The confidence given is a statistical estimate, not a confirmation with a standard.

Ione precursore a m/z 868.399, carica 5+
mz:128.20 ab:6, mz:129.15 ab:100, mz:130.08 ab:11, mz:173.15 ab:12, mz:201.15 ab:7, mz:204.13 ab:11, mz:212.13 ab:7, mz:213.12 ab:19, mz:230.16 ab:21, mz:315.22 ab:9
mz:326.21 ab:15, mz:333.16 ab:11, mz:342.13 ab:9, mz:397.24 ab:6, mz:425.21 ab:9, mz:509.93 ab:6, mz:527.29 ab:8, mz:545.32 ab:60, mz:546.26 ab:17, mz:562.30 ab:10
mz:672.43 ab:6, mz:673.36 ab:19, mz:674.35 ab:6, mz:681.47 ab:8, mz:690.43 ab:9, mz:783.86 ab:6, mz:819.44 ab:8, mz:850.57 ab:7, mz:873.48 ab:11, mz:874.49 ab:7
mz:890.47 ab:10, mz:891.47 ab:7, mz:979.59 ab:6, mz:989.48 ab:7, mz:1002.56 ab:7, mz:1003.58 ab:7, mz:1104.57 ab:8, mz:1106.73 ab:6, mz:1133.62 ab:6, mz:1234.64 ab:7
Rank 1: not identified

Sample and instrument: Taxonomy: Mus musculus. Mass spectrometer: Orbitrap Fusion Lumos. Expect fragment mass errors of up to 0.5 m/z.